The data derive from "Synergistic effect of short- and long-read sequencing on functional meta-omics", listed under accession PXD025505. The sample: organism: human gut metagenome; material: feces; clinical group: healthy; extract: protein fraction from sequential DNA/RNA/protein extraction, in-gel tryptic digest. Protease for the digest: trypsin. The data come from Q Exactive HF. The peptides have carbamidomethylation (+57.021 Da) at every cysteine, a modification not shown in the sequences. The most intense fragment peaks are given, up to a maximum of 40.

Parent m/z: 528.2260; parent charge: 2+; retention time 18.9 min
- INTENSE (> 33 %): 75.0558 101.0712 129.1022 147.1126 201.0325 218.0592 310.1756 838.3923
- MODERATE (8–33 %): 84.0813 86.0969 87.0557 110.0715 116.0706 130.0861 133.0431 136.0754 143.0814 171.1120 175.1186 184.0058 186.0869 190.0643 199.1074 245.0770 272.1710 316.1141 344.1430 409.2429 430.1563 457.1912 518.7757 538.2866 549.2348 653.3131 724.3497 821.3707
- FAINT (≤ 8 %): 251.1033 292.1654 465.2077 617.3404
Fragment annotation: y2 at 310.1756; b2 at 218.0592; y7 at 838.3923; y1 at 147.1126; y1-H2O at 129.1022; immonium N at 87.0557; a2 at 190.0643; int NADE at 430.1563; immonium K-NH3 at 84.0813; y1-NH3 at 130.0861; immonium Y at 136.0754; y6 at 724.3497; y5 at 653.3131; y4 at 538.2866; y3 at 409.2429; immonium C(cam) at 133.0431; y7-NH3 at 821.3707; int DEV at 344.1430; int ADE at 316.1141; y2-H2O at 292.1654
Match: GCNADEVYK (almost certain, 99%)
Elemental formula: C43H66N12O17S; Calculated monoisotopic mass: 1054.4390 Da; Error: -1.4 ppm; Explained intensity: 55%; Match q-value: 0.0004; Neutral mass: 1054.437 Da